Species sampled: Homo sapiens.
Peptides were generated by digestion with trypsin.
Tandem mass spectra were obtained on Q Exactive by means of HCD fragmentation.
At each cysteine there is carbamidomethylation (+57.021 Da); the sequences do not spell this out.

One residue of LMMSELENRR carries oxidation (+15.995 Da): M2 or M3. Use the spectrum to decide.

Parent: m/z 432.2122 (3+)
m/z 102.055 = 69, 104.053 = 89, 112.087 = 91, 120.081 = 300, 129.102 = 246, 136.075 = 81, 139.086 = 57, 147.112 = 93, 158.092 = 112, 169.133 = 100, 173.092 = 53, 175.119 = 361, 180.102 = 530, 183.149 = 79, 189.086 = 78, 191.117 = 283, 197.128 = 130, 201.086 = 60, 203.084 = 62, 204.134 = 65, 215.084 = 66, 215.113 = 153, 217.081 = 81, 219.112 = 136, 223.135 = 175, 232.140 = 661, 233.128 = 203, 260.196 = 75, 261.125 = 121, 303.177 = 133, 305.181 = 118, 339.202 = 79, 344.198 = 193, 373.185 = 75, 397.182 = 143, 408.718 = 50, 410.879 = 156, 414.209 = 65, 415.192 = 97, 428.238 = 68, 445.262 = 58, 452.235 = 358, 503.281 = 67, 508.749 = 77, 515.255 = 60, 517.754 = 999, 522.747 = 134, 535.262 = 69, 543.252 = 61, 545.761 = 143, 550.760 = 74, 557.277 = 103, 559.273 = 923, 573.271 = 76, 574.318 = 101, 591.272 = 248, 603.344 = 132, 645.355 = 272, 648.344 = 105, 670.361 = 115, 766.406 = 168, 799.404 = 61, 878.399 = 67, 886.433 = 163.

The site of modification is M2; the peptide is LM(+15.99)MSELENRR. When tested against b2 at 261.125 and y8^2 at 517.754, the placement at M2 holds and the placement at M3 does not.

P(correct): 99%
Peaks accounted for: 102.055: immonium E | 104.053: immonium M | 112.087: immonium R-17 | 158.092: y1-17 | 175.119: y1 | 197.128: b2-64 | 223.135: y3^2 | 233.128: a2 | 261.125: b2 | 344.198: y5^2 | 408.718: y6^2 | 410.879: prec-64^3 | 428.238: y3-17 | 445.262: y3 | 452.235: y7^2 | 508.749: y8-18^2 | 517.754: y8^2 | 557.277: y4-17 | 559.273: y9-64^2 | 591.272: y9^2 | 670.361: y5-17 | 799.404: y6-17 | 886.433: y7-17